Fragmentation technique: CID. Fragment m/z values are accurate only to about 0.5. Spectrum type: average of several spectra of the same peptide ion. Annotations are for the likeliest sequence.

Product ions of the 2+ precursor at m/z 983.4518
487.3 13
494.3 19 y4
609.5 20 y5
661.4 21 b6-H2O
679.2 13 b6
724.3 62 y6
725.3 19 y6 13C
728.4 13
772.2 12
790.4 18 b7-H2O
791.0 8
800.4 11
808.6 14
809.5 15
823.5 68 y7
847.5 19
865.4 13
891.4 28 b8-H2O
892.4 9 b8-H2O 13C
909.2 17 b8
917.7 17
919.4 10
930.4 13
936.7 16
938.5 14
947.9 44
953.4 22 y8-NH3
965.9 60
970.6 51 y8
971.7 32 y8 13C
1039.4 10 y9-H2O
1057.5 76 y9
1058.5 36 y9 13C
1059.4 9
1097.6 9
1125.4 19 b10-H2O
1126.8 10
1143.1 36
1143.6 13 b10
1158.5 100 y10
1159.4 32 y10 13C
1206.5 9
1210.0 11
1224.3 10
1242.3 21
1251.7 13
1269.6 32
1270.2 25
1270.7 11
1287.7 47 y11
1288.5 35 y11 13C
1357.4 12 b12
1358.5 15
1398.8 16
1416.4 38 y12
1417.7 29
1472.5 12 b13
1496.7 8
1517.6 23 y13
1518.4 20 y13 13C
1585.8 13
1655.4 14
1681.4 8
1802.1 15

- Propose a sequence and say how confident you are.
  LGDYTEETSFVDDSIFK [99%]